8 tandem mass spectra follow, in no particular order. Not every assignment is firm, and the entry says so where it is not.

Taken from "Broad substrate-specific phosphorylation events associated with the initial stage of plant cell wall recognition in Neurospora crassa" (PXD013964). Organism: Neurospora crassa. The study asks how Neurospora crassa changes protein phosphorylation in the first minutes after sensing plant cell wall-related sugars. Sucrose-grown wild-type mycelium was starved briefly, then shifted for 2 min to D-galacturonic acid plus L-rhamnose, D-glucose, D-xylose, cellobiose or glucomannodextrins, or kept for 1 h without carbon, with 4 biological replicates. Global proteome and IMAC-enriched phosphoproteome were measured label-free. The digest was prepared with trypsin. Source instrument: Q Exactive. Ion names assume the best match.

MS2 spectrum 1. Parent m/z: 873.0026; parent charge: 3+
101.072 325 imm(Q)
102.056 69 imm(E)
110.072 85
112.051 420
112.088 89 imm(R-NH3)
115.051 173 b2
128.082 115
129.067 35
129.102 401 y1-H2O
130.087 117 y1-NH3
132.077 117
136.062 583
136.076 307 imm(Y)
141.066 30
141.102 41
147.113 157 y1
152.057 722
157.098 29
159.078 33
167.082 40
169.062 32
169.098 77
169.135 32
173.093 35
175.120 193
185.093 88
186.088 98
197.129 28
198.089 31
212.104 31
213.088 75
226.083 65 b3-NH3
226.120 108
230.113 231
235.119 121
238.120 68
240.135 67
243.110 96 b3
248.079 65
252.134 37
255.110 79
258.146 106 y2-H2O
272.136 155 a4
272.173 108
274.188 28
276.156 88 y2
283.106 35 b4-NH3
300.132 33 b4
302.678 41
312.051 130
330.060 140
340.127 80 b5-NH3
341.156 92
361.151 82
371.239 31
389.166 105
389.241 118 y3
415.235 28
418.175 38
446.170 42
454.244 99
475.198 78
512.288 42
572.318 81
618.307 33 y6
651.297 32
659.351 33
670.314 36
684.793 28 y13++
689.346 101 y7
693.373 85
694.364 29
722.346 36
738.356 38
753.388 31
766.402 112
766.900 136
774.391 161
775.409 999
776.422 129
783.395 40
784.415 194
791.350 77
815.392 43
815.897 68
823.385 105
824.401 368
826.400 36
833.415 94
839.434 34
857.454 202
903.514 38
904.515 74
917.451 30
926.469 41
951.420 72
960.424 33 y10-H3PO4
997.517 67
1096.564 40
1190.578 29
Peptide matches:
1. GGQGGYTSDMQS(+79.97)PGRSS(+79.97)DAGGDLEK, 35%
2. GGQGGYTSDMQS(+79.97)PGRS(+79.97)SDAGGDLEK, 30%
3. GGQGGY(+79.97)TSDMQSPGRSS(+79.97)DAGGDLEK, 5%
4. GGQGGY(+79.97)TSDMQSPGRS(+79.97)SDAGGDLEK, 5%
Positional isomers that this scan does not fully resolve.

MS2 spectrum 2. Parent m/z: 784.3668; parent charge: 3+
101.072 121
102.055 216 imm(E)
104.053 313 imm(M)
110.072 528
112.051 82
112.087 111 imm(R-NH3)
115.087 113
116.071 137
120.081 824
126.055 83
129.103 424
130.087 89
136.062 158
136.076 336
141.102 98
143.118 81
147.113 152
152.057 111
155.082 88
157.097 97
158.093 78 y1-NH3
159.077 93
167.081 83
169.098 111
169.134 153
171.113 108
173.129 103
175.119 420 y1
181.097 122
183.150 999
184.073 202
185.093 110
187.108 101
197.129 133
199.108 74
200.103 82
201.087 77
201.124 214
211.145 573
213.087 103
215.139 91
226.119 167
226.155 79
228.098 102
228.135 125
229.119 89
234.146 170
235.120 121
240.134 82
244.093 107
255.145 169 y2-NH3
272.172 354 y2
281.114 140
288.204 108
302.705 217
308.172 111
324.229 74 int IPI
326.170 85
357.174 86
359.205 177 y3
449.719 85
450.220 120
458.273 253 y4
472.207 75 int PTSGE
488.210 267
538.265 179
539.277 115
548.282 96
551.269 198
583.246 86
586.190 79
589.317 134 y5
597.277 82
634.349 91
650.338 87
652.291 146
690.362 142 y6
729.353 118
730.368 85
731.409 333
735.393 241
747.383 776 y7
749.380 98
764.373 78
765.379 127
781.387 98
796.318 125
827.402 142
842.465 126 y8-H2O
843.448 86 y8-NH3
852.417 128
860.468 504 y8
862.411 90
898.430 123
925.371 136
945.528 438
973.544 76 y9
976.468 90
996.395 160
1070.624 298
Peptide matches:
1. SSDEPT(+79.97)PTSGEIPILGTMVSPR, 40%
2. S(+79.97)SDEPTPTSGEIPILGTMVSPR, 20%
3. SS(+79.97)DEPTPTSGEIPILGTMVSPR, 15%
4. SSDEPTPTS(+79.97)GEIPILGTMVSPR, 5%
Positional isomers that this scan does not fully resolve.

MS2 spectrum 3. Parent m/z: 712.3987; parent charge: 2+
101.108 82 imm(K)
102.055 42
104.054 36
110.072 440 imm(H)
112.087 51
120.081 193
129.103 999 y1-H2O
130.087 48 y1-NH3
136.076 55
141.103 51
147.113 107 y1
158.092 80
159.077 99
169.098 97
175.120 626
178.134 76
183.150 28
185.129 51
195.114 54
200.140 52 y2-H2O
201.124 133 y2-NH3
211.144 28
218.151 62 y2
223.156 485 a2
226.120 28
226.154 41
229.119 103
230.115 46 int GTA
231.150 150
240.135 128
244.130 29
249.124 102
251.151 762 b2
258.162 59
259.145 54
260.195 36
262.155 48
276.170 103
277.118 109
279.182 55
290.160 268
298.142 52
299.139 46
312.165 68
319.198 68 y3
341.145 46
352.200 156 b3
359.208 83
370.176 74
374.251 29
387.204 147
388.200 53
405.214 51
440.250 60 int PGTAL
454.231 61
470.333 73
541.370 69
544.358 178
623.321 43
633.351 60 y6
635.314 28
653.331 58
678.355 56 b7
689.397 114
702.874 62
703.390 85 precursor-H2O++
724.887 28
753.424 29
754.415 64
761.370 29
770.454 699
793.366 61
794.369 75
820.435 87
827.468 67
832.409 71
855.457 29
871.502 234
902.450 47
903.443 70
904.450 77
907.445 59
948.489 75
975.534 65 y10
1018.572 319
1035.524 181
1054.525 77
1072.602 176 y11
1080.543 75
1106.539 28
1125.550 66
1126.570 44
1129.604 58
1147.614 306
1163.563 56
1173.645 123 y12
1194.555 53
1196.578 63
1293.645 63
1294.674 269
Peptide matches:
1. HLTPGTALSNITAK, 95%
Likely co-fragmented peptide: KFEFTPEGIAKR (2+), giving y1 175.120 | b2 276.170 | y3 374.251 | b3 405.214 | y5 544.358 | b5 653.331 | y7 770.454 | y8 871.502 | y9 1018.572 | y10 1147.614 | y11 1294.674

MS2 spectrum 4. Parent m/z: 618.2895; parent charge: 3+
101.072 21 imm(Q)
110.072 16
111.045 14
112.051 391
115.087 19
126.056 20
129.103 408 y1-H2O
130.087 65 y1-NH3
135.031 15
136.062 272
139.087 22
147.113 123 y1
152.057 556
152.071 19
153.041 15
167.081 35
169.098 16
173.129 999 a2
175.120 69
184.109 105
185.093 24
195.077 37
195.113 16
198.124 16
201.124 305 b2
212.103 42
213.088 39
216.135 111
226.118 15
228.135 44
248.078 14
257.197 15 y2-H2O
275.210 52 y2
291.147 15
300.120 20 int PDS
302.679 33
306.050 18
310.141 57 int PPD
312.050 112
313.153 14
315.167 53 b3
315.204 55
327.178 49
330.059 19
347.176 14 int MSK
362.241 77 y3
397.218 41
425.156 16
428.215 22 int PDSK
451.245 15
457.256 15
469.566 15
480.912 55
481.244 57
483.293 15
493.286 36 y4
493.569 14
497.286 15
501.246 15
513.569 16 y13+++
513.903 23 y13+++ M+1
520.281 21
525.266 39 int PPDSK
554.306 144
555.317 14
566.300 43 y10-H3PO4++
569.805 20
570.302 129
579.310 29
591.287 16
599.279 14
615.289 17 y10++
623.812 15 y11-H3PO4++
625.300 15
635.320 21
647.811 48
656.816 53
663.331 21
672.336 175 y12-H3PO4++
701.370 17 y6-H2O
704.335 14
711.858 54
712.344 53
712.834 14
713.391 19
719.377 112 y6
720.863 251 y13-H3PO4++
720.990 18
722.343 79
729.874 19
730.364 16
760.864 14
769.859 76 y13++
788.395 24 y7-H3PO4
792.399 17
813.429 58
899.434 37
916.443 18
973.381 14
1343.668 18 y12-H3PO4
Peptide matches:
1. SLNPPDSKQS(+79.97)PEMSKK, 95%

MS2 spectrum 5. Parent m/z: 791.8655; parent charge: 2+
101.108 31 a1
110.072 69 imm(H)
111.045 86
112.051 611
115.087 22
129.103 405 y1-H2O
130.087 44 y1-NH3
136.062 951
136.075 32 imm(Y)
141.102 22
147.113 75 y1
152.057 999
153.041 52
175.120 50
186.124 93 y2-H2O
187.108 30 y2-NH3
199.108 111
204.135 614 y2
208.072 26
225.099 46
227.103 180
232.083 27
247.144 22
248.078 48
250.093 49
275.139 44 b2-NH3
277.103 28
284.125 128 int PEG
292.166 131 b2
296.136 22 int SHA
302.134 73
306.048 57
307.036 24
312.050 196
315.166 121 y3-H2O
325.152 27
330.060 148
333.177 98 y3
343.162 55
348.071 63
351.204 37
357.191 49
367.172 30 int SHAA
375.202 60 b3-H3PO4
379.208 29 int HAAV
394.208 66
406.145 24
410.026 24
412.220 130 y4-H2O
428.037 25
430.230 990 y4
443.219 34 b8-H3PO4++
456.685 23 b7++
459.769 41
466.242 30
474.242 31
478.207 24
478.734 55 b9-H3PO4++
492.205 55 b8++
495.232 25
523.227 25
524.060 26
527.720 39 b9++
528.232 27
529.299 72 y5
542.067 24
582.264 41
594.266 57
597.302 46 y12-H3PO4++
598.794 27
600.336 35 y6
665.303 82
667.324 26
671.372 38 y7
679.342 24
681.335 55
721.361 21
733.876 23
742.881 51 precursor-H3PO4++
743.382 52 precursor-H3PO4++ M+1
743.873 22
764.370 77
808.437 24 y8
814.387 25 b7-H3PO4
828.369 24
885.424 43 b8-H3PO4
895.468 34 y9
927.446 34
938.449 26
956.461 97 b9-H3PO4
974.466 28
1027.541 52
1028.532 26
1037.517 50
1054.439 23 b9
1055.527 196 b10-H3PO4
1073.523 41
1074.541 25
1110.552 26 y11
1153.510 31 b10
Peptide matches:
1. KYT(+79.97)SQSHAAVPEGK, 95%

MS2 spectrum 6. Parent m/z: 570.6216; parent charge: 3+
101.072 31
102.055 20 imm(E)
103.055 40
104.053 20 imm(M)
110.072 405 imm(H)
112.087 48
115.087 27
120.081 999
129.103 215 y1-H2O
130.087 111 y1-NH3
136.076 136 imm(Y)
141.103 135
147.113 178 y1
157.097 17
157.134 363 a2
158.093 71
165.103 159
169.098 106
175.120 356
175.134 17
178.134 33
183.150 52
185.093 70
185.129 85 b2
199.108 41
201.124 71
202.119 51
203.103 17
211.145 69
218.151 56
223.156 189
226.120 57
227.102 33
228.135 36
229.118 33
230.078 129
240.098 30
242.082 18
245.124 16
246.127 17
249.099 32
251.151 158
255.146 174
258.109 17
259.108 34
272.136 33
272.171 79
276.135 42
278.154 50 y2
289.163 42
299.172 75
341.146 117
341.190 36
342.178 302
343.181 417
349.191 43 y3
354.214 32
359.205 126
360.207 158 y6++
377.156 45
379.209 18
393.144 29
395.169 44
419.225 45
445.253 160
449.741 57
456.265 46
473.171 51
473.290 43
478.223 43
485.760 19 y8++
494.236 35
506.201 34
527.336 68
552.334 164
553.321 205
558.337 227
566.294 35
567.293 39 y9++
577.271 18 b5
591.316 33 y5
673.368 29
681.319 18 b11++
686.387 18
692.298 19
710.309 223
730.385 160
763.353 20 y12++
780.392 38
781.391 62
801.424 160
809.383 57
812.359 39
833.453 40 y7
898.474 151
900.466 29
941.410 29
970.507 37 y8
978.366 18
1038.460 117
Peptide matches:
1. ALDNYYHNKIEAMK, 90%

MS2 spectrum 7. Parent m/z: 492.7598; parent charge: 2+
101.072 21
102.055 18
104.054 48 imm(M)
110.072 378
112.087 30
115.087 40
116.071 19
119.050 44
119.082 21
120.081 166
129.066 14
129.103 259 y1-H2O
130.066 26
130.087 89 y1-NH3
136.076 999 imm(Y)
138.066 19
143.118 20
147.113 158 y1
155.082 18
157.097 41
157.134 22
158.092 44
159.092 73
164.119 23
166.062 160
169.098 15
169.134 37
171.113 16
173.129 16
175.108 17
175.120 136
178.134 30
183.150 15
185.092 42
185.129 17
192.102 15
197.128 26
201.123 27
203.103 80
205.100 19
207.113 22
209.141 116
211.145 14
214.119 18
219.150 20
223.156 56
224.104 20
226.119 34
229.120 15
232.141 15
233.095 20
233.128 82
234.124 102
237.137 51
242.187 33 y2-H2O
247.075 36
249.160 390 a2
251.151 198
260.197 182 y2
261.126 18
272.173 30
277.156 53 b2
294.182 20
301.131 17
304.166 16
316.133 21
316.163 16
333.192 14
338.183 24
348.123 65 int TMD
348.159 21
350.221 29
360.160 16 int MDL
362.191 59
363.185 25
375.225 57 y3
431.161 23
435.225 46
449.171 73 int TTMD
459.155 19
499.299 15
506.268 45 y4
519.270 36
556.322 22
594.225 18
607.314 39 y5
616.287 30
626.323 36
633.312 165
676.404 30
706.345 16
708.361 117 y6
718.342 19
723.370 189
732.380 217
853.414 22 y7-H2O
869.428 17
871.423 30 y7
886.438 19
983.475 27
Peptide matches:
1. LYTTMDLK, 99%

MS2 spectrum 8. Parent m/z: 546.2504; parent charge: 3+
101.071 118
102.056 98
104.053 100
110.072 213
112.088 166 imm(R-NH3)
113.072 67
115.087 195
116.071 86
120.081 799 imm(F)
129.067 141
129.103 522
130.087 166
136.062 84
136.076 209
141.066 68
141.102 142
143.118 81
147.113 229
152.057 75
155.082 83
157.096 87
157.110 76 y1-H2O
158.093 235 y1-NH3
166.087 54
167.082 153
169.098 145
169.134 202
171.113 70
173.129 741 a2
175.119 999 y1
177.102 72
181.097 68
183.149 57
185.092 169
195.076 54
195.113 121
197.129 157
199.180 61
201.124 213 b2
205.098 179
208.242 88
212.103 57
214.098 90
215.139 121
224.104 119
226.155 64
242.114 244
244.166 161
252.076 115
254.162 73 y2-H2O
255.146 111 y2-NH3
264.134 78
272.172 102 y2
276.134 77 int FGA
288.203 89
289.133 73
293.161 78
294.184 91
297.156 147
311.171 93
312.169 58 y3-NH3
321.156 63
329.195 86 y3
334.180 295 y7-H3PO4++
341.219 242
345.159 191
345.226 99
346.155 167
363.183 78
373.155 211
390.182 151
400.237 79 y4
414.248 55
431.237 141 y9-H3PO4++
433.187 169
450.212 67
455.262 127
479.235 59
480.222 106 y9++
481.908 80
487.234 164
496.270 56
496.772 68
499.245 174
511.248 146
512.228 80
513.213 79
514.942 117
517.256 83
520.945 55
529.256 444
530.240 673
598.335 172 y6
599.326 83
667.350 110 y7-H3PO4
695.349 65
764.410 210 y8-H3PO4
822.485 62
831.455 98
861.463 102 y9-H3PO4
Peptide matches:
1. SLFGASDPPS(+79.97)PTAGPR, 99%